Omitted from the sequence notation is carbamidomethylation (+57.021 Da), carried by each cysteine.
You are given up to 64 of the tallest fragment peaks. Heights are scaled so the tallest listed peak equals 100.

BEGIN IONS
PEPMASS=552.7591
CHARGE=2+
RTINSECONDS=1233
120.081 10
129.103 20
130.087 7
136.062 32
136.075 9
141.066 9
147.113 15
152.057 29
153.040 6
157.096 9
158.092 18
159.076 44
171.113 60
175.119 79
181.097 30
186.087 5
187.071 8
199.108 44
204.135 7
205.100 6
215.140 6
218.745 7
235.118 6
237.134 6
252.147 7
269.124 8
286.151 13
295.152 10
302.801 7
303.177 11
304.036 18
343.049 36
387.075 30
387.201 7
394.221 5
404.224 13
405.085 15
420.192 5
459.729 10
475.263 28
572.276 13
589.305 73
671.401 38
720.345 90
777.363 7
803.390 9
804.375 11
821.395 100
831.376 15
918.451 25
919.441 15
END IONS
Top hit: DAPTMNATQR
Posterior probability: 99%
Chemical formula: C43H73N15O17S
Theoretical neutral mass: 1103.5030 Da
Backbone bonds with an ion: 8 of 9
From protein: Chaperone protein Skp (ompH, B4F261)
Position in protein: 76-85
Annotated peaks:
158.092 → y(1)-NH3+
159.076 → a(2)+
171.113 → internal PT-CO
175.119 → y(1)+
181.097 → internal PT-H2O
186.087 → internal NA
187.071 → b(2)+
199.108 → internal PT
286.151 → y(2)-NH3+
295.152 → y(5)++
303.177 → y(2)+
387.201 → y(3)-NH3+
404.224 → y(3)+
459.729 → y(8)++
475.263 → y(4)+
572.276 → y(5)-NH3+
589.305 → y(5)+
720.345 → y(6)+
803.390 → y(7)-H2O+
804.375 → y(7)-NH3+
821.395 → y(7)+
918.451 → y(8)+

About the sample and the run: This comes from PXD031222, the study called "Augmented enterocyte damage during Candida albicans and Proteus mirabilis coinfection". The study's record names Candida albicans and Proteus mirabilis HI4320. Sample details: strain: HI4320; medium: KBM cell culture medium; treatment: none (unconditioned medium); time: 5 h. Digestion protease: trypsin. Tandem mass spectra were obtained on Q Exactive HF.